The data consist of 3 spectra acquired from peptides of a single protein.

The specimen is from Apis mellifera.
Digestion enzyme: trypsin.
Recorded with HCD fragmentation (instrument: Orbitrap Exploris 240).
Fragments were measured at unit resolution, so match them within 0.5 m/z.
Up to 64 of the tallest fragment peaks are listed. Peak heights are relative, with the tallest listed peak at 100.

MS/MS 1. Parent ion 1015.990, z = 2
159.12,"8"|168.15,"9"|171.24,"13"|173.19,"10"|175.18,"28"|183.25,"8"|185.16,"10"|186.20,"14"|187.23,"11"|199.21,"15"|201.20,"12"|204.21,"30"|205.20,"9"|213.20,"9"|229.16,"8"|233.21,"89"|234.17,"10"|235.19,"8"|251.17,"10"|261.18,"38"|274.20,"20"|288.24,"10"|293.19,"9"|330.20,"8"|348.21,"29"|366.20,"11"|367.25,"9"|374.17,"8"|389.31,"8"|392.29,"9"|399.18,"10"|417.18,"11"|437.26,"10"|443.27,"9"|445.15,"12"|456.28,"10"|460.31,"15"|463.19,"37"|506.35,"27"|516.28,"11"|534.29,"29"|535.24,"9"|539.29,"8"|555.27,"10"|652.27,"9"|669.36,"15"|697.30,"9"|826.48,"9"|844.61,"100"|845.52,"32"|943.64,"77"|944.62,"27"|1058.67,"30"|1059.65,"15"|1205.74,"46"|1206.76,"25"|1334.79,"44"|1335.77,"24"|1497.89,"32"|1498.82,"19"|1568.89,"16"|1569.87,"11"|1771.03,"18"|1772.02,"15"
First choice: PYSDAYEFDVPSSIATLR
Confidence in the match: firm
Alternatives: n/a
Annotation: 175.18 y1; 288.24 y2; 389.31 y3; 460.31 y4; 844.61 y8; 943.64 y9; 1058.67 y10; 1205.74 y11; 1334.79 y12; 1497.89 y13; 1568.89 y14; 1771.03 y16; 261.18 b2; 348.21 b3; 463.19 b4; 534.29 b5; 697.30 b6; 826.48 b7; 443.27 y4-NH3; 330.20 b3-H2O; 445.15 b4-H2O; 516.28 b5-H2O; 233.21 a2; 506.35 a5; 669.36 a6; 535.24 b5+i; 845.52 y8+i; 944.62 y9+i; 1059.65 y10+i; 1206.76 y11+i; 1335.77 y12+i; 1498.82 y13+i; 1569.87 y14+i; 1772.02 y16+i

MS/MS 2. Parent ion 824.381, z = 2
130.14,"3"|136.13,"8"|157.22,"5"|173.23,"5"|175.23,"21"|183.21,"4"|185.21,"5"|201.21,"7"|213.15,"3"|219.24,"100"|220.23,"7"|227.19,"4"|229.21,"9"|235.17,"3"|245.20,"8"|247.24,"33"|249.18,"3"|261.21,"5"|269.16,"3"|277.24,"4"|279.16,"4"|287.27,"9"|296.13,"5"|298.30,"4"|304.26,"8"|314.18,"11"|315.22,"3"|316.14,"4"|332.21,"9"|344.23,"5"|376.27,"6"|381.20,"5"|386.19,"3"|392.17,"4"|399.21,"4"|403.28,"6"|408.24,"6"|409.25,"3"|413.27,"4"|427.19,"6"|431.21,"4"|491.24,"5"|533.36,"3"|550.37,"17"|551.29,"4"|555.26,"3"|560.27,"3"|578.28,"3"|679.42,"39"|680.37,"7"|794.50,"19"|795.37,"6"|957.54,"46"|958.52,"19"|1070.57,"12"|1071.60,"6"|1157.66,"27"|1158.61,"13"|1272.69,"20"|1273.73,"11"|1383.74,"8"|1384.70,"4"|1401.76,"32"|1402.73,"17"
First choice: FVEDSIYDEFVER
Confidence in the match: firm
Alternatives: n/a
Annotation: 175.23 y1; 304.26 y2; 403.28 y3; 550.37 y4; 679.42 y5; 794.50 y6; 957.54 y7; 1070.57 y8; 1157.66 y9; 1272.69 y10; 1401.76 y11; 247.24 b2; 376.27 b3; 491.24 b4; 578.28 b5; 157.22 y1-H2O; 287.27 y2-NH3; 533.36 y4-NH3; 1383.74 y11-H2O; 229.21 b2-H2O; 560.27 b5-H2O; 219.24 a2; 136.13 immonium Y; 551.29 y4+i; 680.37 y5+i; 795.37 y6+i; 958.52 y7+i; 1071.60 y8+i; 1158.61 y9+i; 1273.73 y10+i; 1402.73 y11+i

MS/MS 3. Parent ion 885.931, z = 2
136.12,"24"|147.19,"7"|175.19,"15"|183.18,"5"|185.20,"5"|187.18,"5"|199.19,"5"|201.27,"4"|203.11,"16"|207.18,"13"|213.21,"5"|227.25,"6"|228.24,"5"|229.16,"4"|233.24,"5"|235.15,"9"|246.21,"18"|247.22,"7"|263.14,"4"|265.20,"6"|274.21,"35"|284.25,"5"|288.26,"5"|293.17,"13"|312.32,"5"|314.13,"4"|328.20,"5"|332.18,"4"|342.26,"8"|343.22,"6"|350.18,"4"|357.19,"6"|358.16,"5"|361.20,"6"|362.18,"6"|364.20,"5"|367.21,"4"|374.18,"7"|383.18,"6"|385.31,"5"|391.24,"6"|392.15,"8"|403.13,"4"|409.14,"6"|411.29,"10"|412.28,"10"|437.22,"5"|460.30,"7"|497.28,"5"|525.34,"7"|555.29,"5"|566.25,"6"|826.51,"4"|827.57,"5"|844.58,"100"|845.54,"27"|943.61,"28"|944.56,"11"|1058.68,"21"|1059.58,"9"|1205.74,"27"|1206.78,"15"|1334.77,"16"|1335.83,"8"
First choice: SDAYEFDVPSSIATLR
Confidence in the match: firm
Alternatives: n/a
Annotation: 175.19 y1; 288.26 y2; 460.30 y4; 844.58 y8; 943.61 y9; 1058.68 y10; 1205.74 y11; 1334.77 y12; 203.11 b2; 274.21 b3; 437.22 b4; 566.25 b5; 826.51 y8-H2O; 827.57 y8-NH3; 185.20 b2-H2O; 246.21 a3; 409.14 a4; 136.12 immonium Y; 845.54 y8+i; 944.56 y9+i; 1059.58 y10+i; 1206.78 y11+i; 1335.83 y12+i

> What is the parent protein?
Aldehyde dehydrogenase, mitochondrial (550687, A0A7M7R7A7).

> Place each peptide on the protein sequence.
PYSDAYEFDVPSSIATLR (124-141), SDAYEFDVPSSIATLR (126-141), FVEDSIYDEFVER (319-331).

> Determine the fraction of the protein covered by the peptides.
Residue count: 31 covered of 510 total (6%).